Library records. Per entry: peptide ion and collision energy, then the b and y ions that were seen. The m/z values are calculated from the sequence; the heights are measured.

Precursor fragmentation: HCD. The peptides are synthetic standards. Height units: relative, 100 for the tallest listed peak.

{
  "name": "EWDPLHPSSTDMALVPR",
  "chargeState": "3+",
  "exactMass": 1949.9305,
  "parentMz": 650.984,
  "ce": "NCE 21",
  "mass_to_charge": [175.119,242.666,272.172,278.184,316.129,343.705,371.240,401.218,431.156,484.324,555.361,587.300,655.830,686.402,698.796,734.314,760.898,778.352,790.856,801.429,818.412,902.476,1173.593],
  "int": [8,6,31,8,14,16,59,2,6,100,75,16,10,24,4,6,73,4,4,14,73,6,4],
  "label": ["y1","y4 2+","y2","y5 2+","b2","y6 2+","y3","y7 2+","b3","y4","y5","y11 2+","y12 2+","y6","b12 2+","b13 2+","y14 2+","b6","b14 2+","y7","y15 2+","y8","y11"]
}

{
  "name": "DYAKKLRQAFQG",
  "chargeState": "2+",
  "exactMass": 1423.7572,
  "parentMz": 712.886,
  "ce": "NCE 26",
  "mass_to_charge": [204.098,279.098,350.135,351.166,422.203,478.230,502.288,537.806,538.322,550.262,573.841,606.325,611.341,655.372,675.370,706.363,719.409,819.447,875.510,947.542,1003.568,1074.605,1075.637,1146.674,1221.674],
  "int": [17,28,13,12,2,3,4,14,32,5,33,14,52,62,100,24,10,41,4,47,2,10,14,6,10],
  "label": ["y2","b2","b3","y3","y4","b4","b8 2+","b9 2+","y9 2+","y5","y10 2+","b5","b10 2+","y11 2+","b11 2+","y6","b6","y7","b7","y8","b8","b9","y9","y10","b10"]
}

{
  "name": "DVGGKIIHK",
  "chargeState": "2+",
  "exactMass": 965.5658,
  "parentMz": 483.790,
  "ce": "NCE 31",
  "mass_to_charge": [147.113,215.103,272.124,284.172,319.721,329.146,348.232,376.742,397.256,410.737,426.277,457.241,510.340,570.325,638.435,683.409,695.456,752.478,820.468],
  "int": [23,26,4,31,2,3,4,56,15,4,25,6,12,14,4,16,10,100,16],
  "label": ["y1","b2","b3","y2","y5 2+","b4","y6 2+","y7 2+","y3","b8 2+","y8 2+","b5","y4","b6","y5","b7","y6","y7","b8"]
}